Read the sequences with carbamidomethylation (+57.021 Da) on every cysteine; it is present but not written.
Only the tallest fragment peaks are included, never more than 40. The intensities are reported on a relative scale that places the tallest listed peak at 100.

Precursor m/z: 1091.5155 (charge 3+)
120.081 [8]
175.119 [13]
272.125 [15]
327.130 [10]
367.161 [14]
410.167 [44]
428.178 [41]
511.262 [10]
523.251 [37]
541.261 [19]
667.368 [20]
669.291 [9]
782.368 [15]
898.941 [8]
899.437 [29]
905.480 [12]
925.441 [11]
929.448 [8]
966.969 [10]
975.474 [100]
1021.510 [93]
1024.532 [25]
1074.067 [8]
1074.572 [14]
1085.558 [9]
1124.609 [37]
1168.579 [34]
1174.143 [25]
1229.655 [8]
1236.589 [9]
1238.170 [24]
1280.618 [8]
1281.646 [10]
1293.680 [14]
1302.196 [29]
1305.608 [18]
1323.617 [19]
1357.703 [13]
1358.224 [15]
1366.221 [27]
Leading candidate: none found

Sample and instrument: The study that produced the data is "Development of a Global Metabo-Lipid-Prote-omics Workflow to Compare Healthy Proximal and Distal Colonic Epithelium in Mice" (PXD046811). Species sampled: Mus musculus. Recorded for this sample: genotype: wild type; health: healthy. Digestion of the proteins employed trypsin. Spectra were recorded on Q Exactive HF-X using HCD fragmentation.